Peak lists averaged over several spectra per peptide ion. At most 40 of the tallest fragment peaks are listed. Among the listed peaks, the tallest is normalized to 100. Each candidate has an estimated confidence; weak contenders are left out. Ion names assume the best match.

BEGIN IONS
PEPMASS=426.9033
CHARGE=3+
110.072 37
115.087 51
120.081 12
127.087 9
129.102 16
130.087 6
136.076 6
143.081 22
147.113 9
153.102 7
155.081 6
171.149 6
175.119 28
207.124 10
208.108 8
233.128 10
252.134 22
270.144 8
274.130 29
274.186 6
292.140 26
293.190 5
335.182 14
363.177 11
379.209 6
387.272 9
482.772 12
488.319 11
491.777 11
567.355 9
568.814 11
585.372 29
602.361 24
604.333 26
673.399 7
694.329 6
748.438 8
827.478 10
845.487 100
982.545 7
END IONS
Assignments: [(110.07, "immonium H"), (115.09, "a2"), (127.09, "GP-CO internal"), (136.08, "immonium Y"), (143.08, "b2"), (155.08, "GP internal"), (175.12, "y1"), (274.19, "y2"), (292.14, "GPH internal"), (293.19, "y5 2+"), (363.18, "AGPH internal"), (387.27, "y3"), (482.77, "y8-H2O 2+"), (488.32, "y4"), (491.78, "y8 2+"), (568.81, "y10 2+"), (585.37, "y5"), (604.33, "y11 2+"), (694.33, "b7"), (748.44, "y6"), (827.48, "y7-H2O"), (845.49, "y7"), (982.55, "y8")]
Call: AAGPHPYPTIVR
How sure: 0.99
Mods: none
Chemical formula: C59H91N17O15
Calculated mass: 1277.6881 Da
Intensity explained: 69%
Backbone bonds with an ion: 10 of 11
Protein: Tryptophan synthase beta chain (trpB, P0A879)
Position in protein: 191-202

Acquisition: Sampled organism(s): Escherichia coli. Fragmentation type: HCD.